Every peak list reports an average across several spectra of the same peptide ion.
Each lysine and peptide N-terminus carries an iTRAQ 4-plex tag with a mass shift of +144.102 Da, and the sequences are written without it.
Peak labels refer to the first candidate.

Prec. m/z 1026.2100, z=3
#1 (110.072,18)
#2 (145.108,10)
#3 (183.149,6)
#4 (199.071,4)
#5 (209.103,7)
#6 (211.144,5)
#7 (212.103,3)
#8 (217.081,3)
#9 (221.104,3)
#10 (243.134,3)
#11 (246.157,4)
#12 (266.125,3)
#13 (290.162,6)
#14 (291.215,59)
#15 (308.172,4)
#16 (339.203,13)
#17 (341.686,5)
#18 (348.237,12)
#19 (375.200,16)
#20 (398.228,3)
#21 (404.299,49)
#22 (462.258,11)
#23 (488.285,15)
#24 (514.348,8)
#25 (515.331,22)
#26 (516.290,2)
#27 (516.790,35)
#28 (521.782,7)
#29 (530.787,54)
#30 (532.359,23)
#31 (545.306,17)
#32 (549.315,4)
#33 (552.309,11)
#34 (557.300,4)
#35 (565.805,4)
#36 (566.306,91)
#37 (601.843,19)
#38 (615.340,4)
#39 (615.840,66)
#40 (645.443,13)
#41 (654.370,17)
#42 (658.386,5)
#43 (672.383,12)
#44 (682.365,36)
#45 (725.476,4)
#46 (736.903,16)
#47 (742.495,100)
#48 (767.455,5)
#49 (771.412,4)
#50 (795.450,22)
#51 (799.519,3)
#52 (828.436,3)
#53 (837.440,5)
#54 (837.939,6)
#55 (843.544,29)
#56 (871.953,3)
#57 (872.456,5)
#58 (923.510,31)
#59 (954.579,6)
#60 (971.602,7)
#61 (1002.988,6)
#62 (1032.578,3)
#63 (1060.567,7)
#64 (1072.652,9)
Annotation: 291.215 -> y1; 404.299 -> y2; 532.359 -> y3; 645.443 -> y4; 742.495 -> y5; 843.544 -> y6; 971.602 -> y7; 1072.652 -> y8; 246.157 -> b1; 375.200 -> b2; 488.285 -> b3; 545.306 -> b4; 682.365 -> b5; 341.686 -> b5²⁺; 795.450 -> b6; 398.228 -> b6²⁺; 923.510 -> b7; 462.258 -> b7²⁺; 1060.567 -> b8; 530.787 -> b8²⁺; 566.306 -> b9²⁺; 615.840 -> b10²⁺; 672.383 -> b11²⁺; 736.903 -> b12²⁺; 837.440 -> b14²⁺; 1002.988 -> b17²⁺; 514.348 -> y3-H2O; 515.331 -> y3-NH3; 725.476 -> y5-NH3; 954.579 -> y7-NH3; 521.782 -> b8-H2O²⁺; 557.300 -> b9-H2O²⁺; 771.412 -> b13-H2O²⁺; 828.436 -> b14-H2O²⁺; 871.953 -> b15-H2O²⁺; 654.370 -> a5; 767.455 -> a6; 1032.578 -> a8; 183.149 -> int(PL-CO); 199.071 -> int(ES-H2O); 209.103 -> int(HA); 211.144 -> int(PL); 217.081 -> int(ES); 243.134 -> int(EI); 266.125 -> int(QH); 308.172 -> int(IGH); 339.203 -> int(PLQ); 110.072 -> imm H; 145.108 -> intact tag; 837.939 -> b14²⁺+i; 872.456 -> b15-H2O²⁺+i
Ranked matches: {"TEIGHIQHAVIESNSEDTQTPLQIK": "99%"}
Modifications: only the fixed ones; Residues the ladder does not order: S13-N14, S15-D17

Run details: Species: Plasmodium falciparum. Note that fragmentation was by HCD.